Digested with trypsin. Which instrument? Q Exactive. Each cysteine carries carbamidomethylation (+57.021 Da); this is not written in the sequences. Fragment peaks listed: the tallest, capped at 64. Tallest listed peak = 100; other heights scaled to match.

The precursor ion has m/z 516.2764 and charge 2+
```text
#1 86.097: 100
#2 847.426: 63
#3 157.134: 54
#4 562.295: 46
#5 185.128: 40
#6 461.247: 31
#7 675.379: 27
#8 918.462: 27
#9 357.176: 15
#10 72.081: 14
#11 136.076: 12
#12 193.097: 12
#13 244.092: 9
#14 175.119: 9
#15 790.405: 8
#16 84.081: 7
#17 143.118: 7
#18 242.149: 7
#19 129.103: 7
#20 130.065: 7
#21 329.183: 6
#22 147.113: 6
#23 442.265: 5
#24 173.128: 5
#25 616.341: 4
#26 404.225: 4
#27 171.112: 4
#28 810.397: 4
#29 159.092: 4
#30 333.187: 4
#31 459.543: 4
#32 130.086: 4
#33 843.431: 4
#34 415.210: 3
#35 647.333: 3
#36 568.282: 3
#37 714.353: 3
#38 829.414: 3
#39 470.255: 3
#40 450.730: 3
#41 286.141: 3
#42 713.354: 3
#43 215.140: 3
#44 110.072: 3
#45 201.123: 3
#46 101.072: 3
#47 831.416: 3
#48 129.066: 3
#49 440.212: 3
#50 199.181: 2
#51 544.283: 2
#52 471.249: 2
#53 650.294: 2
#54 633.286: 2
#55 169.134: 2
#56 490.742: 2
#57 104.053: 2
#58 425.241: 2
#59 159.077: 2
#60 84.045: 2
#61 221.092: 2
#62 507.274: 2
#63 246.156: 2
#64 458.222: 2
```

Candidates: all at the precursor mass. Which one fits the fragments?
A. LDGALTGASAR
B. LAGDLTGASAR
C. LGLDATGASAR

It is B, LAGDLTGASAR.

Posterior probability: 0.99
Ions assigned:
immonium L/I	86.10
internal-AG-CO	101.07
internal-AG	129.07
a2	157.13
internal-TG	159.08
y1	175.12
b2	185.13
internal-LT	215.14
b3	242.15
internal-AGD	244.09
y2	246.16
internal-GDL	286.14
y7-H2O++	329.18
y3	333.19
b4	357.18
y4	404.23
y9-H2O++	415.21
a5	442.27
y10-H2O++	450.73
y5	461.25
b5	470.26
parent-H2O++	507.27
y6-H2O	544.28
y6	562.30
y7	675.38
y8	790.41
y9-H2O	829.41
y9	847.43
y10	918.46